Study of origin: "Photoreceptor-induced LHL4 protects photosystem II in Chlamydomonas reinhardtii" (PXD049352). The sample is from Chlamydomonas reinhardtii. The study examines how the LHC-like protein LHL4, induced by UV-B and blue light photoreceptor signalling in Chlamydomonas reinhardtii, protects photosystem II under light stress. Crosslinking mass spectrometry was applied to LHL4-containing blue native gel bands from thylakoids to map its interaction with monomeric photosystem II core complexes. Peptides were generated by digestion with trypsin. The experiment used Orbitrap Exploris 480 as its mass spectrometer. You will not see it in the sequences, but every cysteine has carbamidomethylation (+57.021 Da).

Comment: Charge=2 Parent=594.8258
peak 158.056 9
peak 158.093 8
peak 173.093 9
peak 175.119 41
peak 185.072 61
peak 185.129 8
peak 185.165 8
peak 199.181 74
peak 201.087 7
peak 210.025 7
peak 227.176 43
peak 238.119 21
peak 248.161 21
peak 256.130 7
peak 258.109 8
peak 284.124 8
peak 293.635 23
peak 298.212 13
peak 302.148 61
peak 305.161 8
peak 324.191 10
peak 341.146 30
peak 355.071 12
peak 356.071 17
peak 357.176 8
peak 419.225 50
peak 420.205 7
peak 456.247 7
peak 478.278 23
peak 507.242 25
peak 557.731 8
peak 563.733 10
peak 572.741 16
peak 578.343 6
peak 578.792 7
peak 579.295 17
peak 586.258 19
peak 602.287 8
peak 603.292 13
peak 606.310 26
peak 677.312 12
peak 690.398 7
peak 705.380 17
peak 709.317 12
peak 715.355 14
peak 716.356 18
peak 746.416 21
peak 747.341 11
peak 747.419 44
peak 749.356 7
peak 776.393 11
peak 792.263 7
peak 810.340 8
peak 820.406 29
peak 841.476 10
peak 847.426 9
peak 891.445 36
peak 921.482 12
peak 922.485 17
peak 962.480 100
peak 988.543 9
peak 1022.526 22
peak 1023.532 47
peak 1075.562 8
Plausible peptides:
1. LLAADVVSGDTK, probability 0.99
PTMs: none; Matched intensity: 33%; Bonds covered: 9 of 11; Order not fixed by the main ion series: G9-D10, T11-K12
Peak identities:
mz,ion
199.181,a2
227.176,b2
248.161,y2
258.109,internal-AAD
298.212,b3
357.176,internal-AADV
420.205,y4
507.242,y5
606.310,y6
705.380,y7
820.406,y8
891.445,y9
962.480,y10
1075.562,y11